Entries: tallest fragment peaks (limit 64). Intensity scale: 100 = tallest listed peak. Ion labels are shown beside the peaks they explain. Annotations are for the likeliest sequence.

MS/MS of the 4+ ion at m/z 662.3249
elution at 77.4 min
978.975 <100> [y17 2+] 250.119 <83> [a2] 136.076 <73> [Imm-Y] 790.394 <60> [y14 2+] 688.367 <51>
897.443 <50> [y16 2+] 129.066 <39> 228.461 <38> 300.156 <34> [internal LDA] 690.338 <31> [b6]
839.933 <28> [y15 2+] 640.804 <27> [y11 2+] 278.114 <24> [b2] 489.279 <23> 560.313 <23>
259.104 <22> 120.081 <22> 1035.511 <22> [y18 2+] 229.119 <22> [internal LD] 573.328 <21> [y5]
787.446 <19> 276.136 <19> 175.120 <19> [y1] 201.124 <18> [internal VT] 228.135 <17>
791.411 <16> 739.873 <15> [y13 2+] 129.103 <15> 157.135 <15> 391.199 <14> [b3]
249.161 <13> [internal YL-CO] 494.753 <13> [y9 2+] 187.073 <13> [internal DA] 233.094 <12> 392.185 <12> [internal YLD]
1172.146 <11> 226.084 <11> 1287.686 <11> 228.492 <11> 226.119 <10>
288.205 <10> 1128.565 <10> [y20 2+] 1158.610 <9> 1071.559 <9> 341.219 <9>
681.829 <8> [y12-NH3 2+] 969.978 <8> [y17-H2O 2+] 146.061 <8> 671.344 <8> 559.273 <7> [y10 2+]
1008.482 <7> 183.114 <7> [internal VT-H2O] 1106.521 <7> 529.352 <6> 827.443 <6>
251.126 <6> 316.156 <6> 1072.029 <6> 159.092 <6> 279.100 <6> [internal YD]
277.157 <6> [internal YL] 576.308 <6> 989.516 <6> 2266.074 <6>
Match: NYLDAIYDVTVVYEGKDDGGQRR
Conf.: 0.99
Could also be: none in contention
Monoisotopic mass: 2645.2722 Da
Error: -0.6 ppm
Share of listed intensity explained: 59%
Bonds covered: 13 of 22
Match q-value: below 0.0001
Order not fixed by the main ion series: N1-Y2, D4-A5, G15-D18, G19-R22

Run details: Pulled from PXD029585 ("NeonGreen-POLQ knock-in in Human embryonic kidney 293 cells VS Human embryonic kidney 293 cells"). The sample was prepared from Homo sapiens. Conditions of this sample: strain: HEK-293T; material: nuclear extract; extract: mNeonGreen-Trap immunoprecipitation. The proteins were cleaved with trypsin. The fragmentation method was HCD, and the measurements were made on Orbitrap Exploris 480.